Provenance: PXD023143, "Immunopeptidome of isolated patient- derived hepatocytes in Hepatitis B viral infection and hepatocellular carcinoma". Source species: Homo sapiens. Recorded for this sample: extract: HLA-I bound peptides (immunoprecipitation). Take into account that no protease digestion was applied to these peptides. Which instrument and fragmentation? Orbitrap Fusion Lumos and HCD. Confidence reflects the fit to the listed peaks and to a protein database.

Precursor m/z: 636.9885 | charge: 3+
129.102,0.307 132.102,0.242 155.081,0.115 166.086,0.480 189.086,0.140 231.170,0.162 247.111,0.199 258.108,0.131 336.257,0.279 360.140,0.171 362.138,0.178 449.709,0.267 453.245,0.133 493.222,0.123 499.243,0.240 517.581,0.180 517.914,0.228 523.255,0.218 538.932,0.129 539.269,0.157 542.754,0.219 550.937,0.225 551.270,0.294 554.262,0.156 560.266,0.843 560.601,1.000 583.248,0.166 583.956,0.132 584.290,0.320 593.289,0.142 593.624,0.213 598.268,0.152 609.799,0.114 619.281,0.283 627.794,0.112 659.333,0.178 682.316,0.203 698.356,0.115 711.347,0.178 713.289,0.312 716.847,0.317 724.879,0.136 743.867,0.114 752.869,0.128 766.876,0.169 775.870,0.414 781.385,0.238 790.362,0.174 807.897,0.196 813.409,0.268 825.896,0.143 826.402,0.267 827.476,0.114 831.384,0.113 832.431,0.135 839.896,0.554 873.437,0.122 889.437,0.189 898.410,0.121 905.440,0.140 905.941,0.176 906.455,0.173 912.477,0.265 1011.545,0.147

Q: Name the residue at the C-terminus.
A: Residue: leucine or isoleucine (L/I).

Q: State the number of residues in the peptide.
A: 17 residues long.

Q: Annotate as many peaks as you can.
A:
132.102  y1 +L
231.170  y2 +V
813.409  y7
912.477  y8 +V
1011.545  y9 +V
724.879  y13++
905.440  y16++ +M(ox)DV
247.111  b2 +VM(ox)
362.138  b3 +D
598.268  b5 +VH
713.289  b6 +D
898.410  b8 +GK
449.709  b8++
499.243  b9++ +V
711.347  b13++
775.870  b14++ +E
839.896  b15++ +Q
889.437  b16++ +V
831.384  b15-NH3++
905.941  y16++ iso1

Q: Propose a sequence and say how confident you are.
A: VM(ox)DVHDGKVVSTHEQVL
Confidence: almost certain
Could also be: n/a

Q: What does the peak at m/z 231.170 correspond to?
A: That peak, m/z 231.170, is y2: the last 2 residues (VL), charge 1+.

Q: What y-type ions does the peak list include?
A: y1, y2, y7, y8, y9, y13 and y16.

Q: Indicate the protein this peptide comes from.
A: Keratin, type I cytoskeletal 14 (KRT14, P02533), residues 452 to 468.